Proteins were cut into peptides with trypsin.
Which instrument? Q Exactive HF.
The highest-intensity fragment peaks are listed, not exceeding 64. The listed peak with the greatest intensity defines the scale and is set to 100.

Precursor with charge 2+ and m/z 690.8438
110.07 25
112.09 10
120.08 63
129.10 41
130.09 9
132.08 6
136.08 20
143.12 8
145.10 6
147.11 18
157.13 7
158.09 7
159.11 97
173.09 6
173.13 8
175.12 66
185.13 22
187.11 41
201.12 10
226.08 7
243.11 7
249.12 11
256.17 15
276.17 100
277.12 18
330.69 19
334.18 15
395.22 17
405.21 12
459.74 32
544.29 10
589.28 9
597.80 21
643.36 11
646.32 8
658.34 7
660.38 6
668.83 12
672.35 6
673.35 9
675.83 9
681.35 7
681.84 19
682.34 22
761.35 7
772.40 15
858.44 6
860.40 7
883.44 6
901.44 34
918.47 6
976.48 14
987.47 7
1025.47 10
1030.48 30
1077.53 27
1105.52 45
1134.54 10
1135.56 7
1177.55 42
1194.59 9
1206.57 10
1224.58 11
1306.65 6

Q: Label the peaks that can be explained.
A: 175.12 is y1, 276.17 is y2, 405.21 is y3, 660.38 is y5, 330.69 is y5^2, 395.22 is y6^2, 918.47 is y7, 459.74 is y7^2, 1194.59 is y9, 597.80 is y9^2, 187.11 is b2, 334.18 is b3, 976.48 is b8, 1105.52 is b9, 1206.57 is b10, 158.09 is y1-NH3, 544.29 is y4-NH3, 643.36 is y5-NH3, 772.40 is y6-NH3, 901.44 is y7-NH3, 1030.48 is y8-NH3, 1177.55 is y9-NH3, 589.28 is y9-NH3^2, 159.11 is a2, 1077.53 is a9, 681.84 is precursor-H2O^2, 682.34 is precursor-NH3^2, 249.12 is FE-CO internal, 277.12 is FE internal, 112.09 is imm. R-NH3, 120.08 is imm. F

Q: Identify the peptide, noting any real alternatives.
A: SVFEEEVRETR (confident)

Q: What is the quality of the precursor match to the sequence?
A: The m/z calculates to 690.8413, so the error is +3.6 ppm.

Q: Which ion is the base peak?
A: m/z 276.17 is due to y2, that is, the last 2 residues (TR), charge 1+.